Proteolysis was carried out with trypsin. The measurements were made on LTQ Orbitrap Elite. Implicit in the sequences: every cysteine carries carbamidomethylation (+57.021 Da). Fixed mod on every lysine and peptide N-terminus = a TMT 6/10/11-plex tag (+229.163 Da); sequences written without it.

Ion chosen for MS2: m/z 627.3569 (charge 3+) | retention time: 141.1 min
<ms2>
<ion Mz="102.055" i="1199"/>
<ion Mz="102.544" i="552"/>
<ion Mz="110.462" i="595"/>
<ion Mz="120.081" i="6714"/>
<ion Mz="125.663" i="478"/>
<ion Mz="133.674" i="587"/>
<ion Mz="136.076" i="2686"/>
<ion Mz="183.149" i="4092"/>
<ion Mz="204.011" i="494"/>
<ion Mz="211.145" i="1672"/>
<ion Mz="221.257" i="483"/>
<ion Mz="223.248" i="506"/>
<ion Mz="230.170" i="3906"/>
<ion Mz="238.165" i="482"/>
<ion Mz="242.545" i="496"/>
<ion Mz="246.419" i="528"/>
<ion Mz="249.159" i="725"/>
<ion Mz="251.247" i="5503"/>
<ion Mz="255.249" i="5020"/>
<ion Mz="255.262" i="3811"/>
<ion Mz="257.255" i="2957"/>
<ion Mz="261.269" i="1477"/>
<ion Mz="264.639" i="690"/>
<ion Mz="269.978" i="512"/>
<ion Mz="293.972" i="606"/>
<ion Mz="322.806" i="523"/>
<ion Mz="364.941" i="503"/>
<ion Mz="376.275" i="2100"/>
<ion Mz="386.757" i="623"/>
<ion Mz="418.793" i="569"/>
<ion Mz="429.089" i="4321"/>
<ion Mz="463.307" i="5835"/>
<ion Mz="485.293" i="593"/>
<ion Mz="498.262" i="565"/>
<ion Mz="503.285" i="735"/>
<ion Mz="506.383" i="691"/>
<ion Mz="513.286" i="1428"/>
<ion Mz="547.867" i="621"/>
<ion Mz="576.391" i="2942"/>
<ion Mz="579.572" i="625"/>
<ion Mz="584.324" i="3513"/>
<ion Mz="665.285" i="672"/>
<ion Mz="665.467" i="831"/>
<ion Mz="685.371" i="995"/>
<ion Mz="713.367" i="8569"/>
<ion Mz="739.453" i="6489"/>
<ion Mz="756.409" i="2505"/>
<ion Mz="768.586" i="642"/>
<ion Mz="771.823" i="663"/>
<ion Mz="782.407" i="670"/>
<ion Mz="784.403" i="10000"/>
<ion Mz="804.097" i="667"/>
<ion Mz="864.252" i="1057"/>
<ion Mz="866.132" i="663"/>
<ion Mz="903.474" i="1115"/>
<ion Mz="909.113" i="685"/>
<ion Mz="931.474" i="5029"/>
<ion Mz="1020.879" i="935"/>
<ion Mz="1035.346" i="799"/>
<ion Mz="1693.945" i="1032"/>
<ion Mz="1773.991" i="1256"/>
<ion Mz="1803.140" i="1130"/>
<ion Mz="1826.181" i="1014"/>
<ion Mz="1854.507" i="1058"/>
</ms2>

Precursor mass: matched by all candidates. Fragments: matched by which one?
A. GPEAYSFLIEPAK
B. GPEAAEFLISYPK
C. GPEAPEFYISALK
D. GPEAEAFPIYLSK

Best fit: D
Matching b and y ions: 3 for A, 5 for B, 3 for C and 9 for D.

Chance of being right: 99%
Ions assigned: 102.055 imm(E), 120.081 imm(F), 136.076 imm(Y), 183.149 int(PI-CO), 211.145 int(PI), 230.170 intact tag, 376.275 y1, 463.307 y2, 485.293 a3, 513.286 b3, 576.391 y3, 584.324 b4, 685.371 a5, 713.367 b5, 739.453 y4, 756.409 a6, 784.403 b6, 903.474 a7, 931.474 b7